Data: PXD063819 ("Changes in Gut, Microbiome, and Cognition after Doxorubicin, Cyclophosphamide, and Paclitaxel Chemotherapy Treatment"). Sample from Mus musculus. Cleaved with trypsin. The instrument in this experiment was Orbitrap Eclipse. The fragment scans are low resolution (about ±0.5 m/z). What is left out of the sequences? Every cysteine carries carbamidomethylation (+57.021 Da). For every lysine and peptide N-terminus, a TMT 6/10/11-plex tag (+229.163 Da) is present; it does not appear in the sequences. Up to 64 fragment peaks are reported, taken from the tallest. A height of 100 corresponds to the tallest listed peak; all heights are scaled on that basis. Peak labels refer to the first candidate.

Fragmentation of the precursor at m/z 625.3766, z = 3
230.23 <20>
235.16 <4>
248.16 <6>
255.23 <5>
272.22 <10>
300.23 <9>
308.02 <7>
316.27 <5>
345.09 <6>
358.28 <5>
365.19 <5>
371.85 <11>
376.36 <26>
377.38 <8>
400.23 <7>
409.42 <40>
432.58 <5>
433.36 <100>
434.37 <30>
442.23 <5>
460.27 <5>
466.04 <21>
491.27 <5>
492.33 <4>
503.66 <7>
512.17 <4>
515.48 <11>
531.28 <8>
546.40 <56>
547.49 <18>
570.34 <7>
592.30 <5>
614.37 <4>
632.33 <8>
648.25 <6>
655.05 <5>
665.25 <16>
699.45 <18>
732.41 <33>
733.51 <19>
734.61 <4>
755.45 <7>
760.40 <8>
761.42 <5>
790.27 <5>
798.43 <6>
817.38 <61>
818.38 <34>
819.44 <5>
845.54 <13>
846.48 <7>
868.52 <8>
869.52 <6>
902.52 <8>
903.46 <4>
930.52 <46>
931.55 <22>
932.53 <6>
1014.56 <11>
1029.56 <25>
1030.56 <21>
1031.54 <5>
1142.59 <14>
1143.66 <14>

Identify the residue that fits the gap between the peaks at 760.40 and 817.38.
The interval measures 56.98 and matches glycine (G), residue mass 57.02.

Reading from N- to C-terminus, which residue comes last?
Lysine, written K.

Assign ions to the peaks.
376.36,y1 +K
433.36,y2 +G
546.40,y3 +I
732.41,y4 +W
845.54,y5 +L
460.27,b2 +TE
531.28,b3 +A
632.33,b4 +T
760.40,b5 +Q
817.38,b6 +G
409.42,b6++
930.52,b7 +L
466.04,b7++
1029.56,b8 +V
515.48,b8++
1142.59,b9 +L
665.25,b10++ +W
358.28,y1-H2O
442.23,b2-H2O
614.37,b4-H2O
400.23,b6-H2O++
377.38,y1 M+1
434.37,y2 M+1
547.49,y3 M+1
733.51,y4 M+1
761.42,b5 M+1
818.38,b6 M+1
846.48,y5 M+1
931.55,b7 M+1
1030.56,b8 M+1

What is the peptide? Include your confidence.
1. TEATQGLVLWIGK (prob. 0.99)